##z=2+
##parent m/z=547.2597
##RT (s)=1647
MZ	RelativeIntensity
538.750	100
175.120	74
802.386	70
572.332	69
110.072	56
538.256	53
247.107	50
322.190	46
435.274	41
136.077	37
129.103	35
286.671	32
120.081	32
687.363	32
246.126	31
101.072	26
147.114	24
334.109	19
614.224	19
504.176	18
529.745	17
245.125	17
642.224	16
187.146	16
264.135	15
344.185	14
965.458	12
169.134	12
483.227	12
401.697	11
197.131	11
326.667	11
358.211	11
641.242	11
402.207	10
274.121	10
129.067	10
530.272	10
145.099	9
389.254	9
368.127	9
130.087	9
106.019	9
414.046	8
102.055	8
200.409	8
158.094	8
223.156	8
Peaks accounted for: y1 +R = 175.120, y2 +F = 322.190, y3 +L = 435.274, y4 +H = 572.332, y4++ = 286.671, y5 +D = 687.363, y5++ = 344.185, y6 +D = 802.386, y6++ = 401.697, y7 +Y = 965.458, y7++ = 483.227, y1-NH3 = 158.094, b2-H2O = 274.121, b4-H2O = 504.176, b5-H2O = 641.242, b5-NH3 = 642.224, a1 = 101.072, a2 = 264.135, p-H2O++ = 538.256, p-NH3++ = 538.750, Imm-H = 110.072, Imm-F = 120.081, Imm-Y = 136.077
Hits:
1. QYDDHLFR [99%]
Calculated mass: 1092.4989 Da
Precursor mass error: +5.5 ppm
Protein match: tRNA threonylcarbamoyladenosine dehydratase 1 (TCD1, P38756)

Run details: Species: Saccharomyces cerevisiae. Conditions of this sample: material: mitochondria; genotype: wild type; method: Orbitrap Exploris 480, DDA positive mode. The enzyme used for digestion was trypsin. The spectra were recorded with HCD fragmentation.